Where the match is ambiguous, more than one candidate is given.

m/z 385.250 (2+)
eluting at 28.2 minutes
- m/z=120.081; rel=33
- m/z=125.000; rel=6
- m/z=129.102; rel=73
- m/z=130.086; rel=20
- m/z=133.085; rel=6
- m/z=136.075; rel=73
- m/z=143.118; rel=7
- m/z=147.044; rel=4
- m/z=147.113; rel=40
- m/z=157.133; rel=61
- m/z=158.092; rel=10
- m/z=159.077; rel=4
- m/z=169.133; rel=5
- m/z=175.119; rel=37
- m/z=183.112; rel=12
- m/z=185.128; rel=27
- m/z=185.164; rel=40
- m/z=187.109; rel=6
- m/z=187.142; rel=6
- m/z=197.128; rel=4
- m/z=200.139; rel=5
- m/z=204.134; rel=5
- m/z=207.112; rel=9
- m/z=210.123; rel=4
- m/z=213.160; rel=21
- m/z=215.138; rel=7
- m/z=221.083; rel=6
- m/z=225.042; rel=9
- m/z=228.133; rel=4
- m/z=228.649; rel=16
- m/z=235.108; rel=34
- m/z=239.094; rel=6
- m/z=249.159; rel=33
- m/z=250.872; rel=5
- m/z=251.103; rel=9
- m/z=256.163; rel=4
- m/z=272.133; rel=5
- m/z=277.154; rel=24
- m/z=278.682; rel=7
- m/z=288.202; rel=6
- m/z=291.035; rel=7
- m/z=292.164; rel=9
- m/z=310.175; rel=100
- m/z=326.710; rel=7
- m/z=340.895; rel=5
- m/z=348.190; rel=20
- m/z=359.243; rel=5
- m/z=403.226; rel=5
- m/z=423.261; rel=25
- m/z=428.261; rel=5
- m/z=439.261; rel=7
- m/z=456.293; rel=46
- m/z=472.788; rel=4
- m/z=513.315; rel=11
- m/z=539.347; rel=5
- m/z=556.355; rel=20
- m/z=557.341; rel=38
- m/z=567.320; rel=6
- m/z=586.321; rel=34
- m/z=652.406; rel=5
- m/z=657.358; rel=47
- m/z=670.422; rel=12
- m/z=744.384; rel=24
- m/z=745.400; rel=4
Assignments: 158.09 = y1-NH3, 175.12 = y1, 185.16 = a2, 213.16 = b2, 228.65 = y4++, 288.20 = y2, 326.71 = y6-H2O++, 359.24 = y3, 439.26 = y4-NH3, 456.29 = y4, 557.34 = y5, 652.41 = y6-H2O, 670.42 = y6
Best match: VLTPALR
Estimated confidence: 98%
Modified residues: none | Chemical formula: C35H64N10O9 | Share of listed intensity explained: 22% | Cleavages seen: 6 of 6

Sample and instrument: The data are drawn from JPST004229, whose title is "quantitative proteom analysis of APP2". The sample under study is from Arabidopsis thaliana. Digestion enzyme: trypsin. The measurements used Orbitrap Exploris 480 as the mass spectrometer and HCD for fragmentation.